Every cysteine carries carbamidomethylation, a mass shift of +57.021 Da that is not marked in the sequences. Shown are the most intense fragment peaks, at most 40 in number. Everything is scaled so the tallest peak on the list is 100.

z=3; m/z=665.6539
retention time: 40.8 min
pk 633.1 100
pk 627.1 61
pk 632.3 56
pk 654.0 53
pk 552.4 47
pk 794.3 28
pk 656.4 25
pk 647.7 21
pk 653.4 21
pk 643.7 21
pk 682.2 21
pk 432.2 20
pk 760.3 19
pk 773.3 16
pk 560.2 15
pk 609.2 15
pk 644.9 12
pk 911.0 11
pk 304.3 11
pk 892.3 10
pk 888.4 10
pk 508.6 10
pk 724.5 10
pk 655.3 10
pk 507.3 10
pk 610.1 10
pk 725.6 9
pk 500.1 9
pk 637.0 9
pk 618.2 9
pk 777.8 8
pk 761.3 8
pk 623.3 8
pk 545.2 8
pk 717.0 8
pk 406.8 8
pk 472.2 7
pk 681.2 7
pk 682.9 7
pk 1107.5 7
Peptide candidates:
1. S[+79.9663]PGTATLALSQQQSLQER (likely, 70%)
2. SPGTAT[+79.9663]LALSQQQSLQER (long shot, 20%)
3. SPGT[+79.9663]ATLALSQQQSLQER (long shot, 10%)
The doubt is over which residue is modified.
From protein: Splicing factor Cactin (Cactin, Q9CS00); Protein positions: 148-165; Protein's organism: Mus musculus; Measured neutral mass: 1993.940 Da
Fragment annotation (first sequence): y2 = 304.3; y3 = 432.2; y4 = 545.2; y9^2 = 552.4; y10^2 or b12-H2O^2 = 609.2; b12^2 = 618.2; y5 = 632.3; precursor-H3PO4^3 = 633.1; b8-H3PO4 = 681.2; b13^2 = 682.2; b14-H2O^2 = 717.0; y6 = 760.3; b9-H3PO4 = 794.3; y7 = 888.4; b9 = 892.3; b17^2 = 911.0; b11 = 1107.5

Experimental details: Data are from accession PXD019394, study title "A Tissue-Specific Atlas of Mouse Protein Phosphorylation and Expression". Sample from Mus musculus. The sample was digested using trypsin. The instrument in this experiment was LTQ Orbitrap; ions were fragmented by CID. Fragments were measured at unit resolution, so match them within 0.5 m/z.